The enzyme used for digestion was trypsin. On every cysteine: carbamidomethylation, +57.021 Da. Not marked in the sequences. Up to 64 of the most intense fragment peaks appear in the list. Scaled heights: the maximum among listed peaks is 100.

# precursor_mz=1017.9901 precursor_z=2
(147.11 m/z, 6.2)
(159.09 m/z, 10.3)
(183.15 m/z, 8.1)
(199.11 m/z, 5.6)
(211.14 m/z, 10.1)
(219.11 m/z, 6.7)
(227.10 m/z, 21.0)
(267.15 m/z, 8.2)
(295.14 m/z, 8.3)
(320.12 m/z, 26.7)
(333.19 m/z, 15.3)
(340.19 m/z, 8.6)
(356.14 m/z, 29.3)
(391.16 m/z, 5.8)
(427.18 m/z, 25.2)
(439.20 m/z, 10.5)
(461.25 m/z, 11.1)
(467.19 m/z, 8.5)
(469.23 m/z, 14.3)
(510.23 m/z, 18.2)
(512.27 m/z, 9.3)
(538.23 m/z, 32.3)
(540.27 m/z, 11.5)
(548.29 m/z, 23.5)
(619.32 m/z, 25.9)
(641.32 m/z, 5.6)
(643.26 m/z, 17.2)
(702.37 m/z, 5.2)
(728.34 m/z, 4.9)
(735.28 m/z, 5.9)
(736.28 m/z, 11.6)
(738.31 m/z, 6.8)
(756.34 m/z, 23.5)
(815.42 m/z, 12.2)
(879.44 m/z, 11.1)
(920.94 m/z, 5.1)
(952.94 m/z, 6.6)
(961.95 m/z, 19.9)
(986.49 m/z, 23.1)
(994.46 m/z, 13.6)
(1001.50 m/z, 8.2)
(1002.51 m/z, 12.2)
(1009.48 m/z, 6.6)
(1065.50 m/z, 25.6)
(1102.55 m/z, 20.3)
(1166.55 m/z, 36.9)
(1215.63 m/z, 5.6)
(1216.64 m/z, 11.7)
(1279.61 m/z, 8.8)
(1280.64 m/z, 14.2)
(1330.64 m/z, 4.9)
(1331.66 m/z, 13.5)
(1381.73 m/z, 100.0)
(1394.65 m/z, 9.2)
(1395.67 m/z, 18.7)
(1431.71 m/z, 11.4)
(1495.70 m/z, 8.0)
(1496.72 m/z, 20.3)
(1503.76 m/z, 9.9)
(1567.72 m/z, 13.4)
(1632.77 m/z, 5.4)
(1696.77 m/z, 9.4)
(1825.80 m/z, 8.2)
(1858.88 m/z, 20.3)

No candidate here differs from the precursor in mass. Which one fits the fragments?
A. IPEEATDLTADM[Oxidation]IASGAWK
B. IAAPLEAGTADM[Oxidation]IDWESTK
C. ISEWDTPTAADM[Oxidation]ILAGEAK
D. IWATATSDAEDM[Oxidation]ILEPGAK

A, i.e. IPEEATDLTADM[Oxidation]IASGAWK.

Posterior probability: 99%
Peak labels: 147.11 -> y1 +K, 333.19 -> y2 +W, 461.25 -> y4 +GA, 548.29 -> y5 +S, 619.32 -> y6 +A, 879.44 -> y8 +M[Oxidation]I, 994.46 -> y9 +D, 1065.50 -> y10 +A, 1166.55 -> y11 +T, 1279.61 -> y12 +L, 1394.65 -> y13 +D, 1495.70 -> y14 +T, 211.14 -> b2 +IP, 340.19 -> b3 +E, 469.23 -> b4 +E, 540.27 -> b5 +A, 641.32 -> b6 +T, 756.34 -> b7 +D, 1102.55 -> y11-CH4SO, 1431.71 -> y14-CH4SO, 952.94 -> y18-NH3²⁺, 183.15 -> a2, 512.27 -> a5, 728.34 -> a7, 1009.48 -> precursor-NH3²⁺, 356.14 -> internal PEE, 427.18 -> internal PEEA, 643.26 -> internal PEEATD, 159.09 -> W immonium